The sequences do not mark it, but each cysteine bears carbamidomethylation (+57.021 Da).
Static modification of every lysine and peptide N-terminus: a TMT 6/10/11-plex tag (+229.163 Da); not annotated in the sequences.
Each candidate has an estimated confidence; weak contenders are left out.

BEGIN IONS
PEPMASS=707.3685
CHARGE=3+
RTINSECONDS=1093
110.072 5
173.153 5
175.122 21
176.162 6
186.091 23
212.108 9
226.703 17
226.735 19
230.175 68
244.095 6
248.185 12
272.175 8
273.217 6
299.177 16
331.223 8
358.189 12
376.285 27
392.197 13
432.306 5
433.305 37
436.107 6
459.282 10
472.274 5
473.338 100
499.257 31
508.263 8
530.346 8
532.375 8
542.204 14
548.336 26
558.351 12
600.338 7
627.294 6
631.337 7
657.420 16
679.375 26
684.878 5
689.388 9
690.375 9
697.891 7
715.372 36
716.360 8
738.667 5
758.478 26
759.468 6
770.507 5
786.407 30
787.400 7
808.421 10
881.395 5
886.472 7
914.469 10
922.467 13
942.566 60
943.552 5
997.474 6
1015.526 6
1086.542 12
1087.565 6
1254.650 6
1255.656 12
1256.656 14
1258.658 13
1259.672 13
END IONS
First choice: NQQDAQTAINEMNGK, 0.99
Modifications: only the fixed ones | Formula: C81[13C]8H148N24[15N]2O31S | Calculated mass: 2119.0734 Da | Mass error: +4.9 ppm | Share of listed intensity explained: 27% | Bonds covered: 9 of 14 | Precursor neutral mass: 2119.084 Da | Stretches of unproven order: N1-Q2, I9-N13
Assignments: 230.175 tag ion, 433.305 y(2), 715.372 b(4), 786.407 b(5), 376.285 y(1), 1086.542 b(8), 914.469 b(6), 787.400 b(5) isotope, 600.338 b(3), 886.472 a(6), 1087.565 y(8)-H2O, 1015.526 b(7), 472.274 b(2)
Another precursor seems to contribute: TQVVIGDPK, charge 2, m/z 707.95; its peaks: 459.282 b(2), 473.338 y(2), 558.351 b(3), 657.420 b(4), 758.478 y(5), 770.507 b(5), 942.566 b(7)

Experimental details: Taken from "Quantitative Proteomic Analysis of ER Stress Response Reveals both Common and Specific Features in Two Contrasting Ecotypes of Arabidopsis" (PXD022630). The sample material stems from Arabidopsis thaliana. Sample details: material: whole seedlings. Cleavage enzyme: trypsin. Instrument and fragmentation method: Q Exactive, HCD.